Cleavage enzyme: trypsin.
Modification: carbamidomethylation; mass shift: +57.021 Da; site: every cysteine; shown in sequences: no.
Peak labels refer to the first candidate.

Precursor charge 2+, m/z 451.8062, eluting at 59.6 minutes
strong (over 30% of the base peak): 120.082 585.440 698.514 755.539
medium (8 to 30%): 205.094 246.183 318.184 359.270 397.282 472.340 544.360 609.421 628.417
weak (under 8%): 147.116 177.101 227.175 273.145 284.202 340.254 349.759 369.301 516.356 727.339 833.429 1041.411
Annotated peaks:
- y1 +K, 147.116
- y2 +V, 246.183
- y3 +L, 359.270
- y4 +L, 472.340
- y5 +L, 585.440
- y6 +L, 698.514
- y6++, 349.759
- y7 +G, 755.539
- b2 +FG, 205.094
- b3 +L, 318.184
- b5 +LL, 544.360
- a2, 177.101
- a5, 516.356
- internal LL, 227.175
- internal GLL, 284.202
- internal GLLL, 397.282
- Imm-F, 120.082
Proposed peptide: FGLLLLVK
How sure: very high
Other possibilities: nothing close
Calculated monoisotopic mass: 901.6001 Da
Mass error: -2.5 ppm
Matched intensity: 89%
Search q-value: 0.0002
Measured neutral mass: 901.598 Da
Residues the ladder does not order: none